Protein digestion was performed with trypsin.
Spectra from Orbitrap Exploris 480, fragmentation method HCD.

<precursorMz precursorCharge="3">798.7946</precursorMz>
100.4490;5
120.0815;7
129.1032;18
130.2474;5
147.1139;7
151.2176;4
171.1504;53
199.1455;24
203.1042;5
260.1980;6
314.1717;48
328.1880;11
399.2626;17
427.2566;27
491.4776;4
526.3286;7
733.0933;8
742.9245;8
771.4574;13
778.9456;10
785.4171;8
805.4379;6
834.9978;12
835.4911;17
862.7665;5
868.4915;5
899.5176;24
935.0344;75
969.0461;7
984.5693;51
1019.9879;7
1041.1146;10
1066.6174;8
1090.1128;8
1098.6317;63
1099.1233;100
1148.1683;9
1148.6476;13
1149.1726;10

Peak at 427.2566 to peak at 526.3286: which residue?
A difference of 99.0720 is observed; it matches valine (V), residue mass 99.0684.

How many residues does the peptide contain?
Its length is 22 residues.

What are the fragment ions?
y1 +K 147.11, y2 +L 260.20, y13++ 742.92, y15++ +LA 835.00, y16++ +E 899.52, y17++ +A 935.03, y18++ +V 984.57, y19++ +L 1041.11, y20++ +D 1098.63, y21++ +V 1148.17, b2 +VV 199.15, b3 +D 314.17, b4 +L 427.26, b5 +V 526.33, b10 1066.62, y1-H2O 129.10, y20-NH3++ 1090.11, a2 171.15, a4 399.26, VDL internal 328.19

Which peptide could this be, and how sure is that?
1) VVDLVAELARPTSKEEINAVLK [0.99]